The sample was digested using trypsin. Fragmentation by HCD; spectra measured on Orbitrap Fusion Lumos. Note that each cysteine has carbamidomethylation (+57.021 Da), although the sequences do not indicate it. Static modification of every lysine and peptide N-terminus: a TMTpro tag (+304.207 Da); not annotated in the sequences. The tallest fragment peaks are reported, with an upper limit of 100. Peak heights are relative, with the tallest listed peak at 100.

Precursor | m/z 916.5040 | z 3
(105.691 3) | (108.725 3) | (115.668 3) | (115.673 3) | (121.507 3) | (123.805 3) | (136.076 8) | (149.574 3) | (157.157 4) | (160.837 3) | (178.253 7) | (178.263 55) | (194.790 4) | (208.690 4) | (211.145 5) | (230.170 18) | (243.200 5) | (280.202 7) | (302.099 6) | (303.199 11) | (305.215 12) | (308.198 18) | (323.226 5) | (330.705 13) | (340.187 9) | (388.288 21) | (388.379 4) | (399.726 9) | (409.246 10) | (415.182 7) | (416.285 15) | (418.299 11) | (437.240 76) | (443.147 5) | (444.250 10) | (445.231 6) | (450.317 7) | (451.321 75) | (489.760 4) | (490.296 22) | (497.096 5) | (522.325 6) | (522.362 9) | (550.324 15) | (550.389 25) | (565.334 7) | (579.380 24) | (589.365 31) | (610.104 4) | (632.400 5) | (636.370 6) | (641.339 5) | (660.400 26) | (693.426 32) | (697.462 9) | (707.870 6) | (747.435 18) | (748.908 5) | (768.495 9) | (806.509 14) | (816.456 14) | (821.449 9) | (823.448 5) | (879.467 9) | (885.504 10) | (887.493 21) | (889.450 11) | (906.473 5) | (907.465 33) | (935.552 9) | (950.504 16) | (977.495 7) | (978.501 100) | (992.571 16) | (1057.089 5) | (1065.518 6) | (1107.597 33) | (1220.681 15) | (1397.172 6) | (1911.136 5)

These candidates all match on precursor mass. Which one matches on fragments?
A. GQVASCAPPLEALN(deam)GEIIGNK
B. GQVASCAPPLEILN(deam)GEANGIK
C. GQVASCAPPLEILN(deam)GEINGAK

Choice C (GQVASCAPPLEILN(deam)GEINGAK). Matched ions (b and y): 8 for A, 13 for B and 16 for C.

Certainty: 0.99
Peak annotations:
978.501 b7
437.240 internal PPLE
451.321 y1
1107.597 y8
907.465 b6
693.426 y4
589.365 b3
660.400 b4
579.380 y3
490.296 b2
308.198 internal PPL
747.435 b5
992.571 y7
950.504 a7
550.324 internal PPLEI
1220.681 y9
806.509 y5
305.215 whole tag
889.450 b6-H2O
885.504 y14(2+)
522.362 y2
340.187 internal PLE
879.467 a6
935.552 y6
415.182 internal LN(deam)GE
302.099 internal N(deam)GE
211.145 internal PL